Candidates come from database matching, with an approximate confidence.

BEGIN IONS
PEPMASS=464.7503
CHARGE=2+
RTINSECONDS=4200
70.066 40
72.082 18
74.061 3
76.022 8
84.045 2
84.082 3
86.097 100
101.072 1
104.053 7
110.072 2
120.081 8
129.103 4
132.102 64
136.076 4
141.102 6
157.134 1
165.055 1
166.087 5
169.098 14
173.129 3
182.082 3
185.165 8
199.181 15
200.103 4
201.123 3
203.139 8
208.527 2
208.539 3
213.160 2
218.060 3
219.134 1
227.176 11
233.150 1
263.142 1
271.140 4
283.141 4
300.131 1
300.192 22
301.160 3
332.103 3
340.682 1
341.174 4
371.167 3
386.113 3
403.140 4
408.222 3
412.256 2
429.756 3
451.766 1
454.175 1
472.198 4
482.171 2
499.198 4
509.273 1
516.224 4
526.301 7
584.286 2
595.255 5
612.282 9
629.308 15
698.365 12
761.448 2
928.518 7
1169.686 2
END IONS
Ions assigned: 70.066: imm(P); 86.097: imm(L/I); 132.102: y1; 141.102: PA-28 internal; 169.098: PA internal; 199.181: a2; 203.139: y2; 218.060: NC internal; 227.176: b2; 300.131: ANN internal; 300.192: y3; 332.103: NNC internal; 403.140: ANNC internal; 412.256: b4; 509.273: b5-17; 526.301: b5; 612.282: b6-17; 629.308: b6
Best candidate: ILANNCPAL
Probability correct: 0.99
Runners-up: none
Formula: C40H69N11O12S
Theoretical neutral mass: 927.4848 Da
Explained intensity: 65%
Cleavages seen: 6 of 8

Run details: Sample organism: Homo sapiens. Experimental condition: material: ovarian tumor tissue; clinical group: high-grade serous ovarian carcinoma; extract: MHC class I immunoprecipitated peptides (W6/32). Undigested sample; no protease applied. Data acquired on Q Exactive HF.